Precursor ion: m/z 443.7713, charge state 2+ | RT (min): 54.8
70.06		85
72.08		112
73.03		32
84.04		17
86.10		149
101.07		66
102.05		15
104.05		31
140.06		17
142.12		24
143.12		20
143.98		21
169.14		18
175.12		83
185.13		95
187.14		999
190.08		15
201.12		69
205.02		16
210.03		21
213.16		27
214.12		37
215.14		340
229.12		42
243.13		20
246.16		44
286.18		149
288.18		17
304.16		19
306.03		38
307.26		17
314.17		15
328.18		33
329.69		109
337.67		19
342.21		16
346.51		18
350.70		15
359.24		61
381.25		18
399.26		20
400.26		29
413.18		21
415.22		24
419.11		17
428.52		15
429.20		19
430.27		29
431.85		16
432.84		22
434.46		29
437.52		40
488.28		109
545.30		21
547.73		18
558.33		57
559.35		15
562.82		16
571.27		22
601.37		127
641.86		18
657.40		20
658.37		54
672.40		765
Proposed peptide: TIALELAR (confidence 0.75) / TLALELAR (confidence 0.25)
These differ only by I and L, which have the same mass.
Peaks accounted for (first sequence): 84.04 [imm(E-H2O)] | 86.10 [imm(L/I)] | 175.12 [y1] | 185.13 [internal IA] | 187.14 [a2] | 215.14 [b2] | 243.13 [internal LE] | 246.16 [y2] | 286.18 [b3] | 314.17 [internal ALE] | 359.24 [y3] | 381.25 [b4-H2O] | 399.26 [b4] | 488.28 [y4] | 601.37 [y5] | 672.40 [y6]

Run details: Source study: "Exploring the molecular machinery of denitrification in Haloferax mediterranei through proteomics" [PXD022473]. The biological material was derived from Haloferax mediterranei ATCC 33500. Recorded for this sample: strain: R-4 (ATCC 33500); material: membrane fraction (detergent micelles); genotype: wild type; treatment: anaerobic with 50 mM nitrate (denitrifying); time: 6 days anaerobic incubation; medium: 20% salt water with 0.5% yeast extract; extract: Triton X-100 solubilised membrane proteins; method: reversed-phase peptide LC, positive ESI QTOF, Auto MS/MS. enzyme=trypsin. Peptides were fragmented with CID.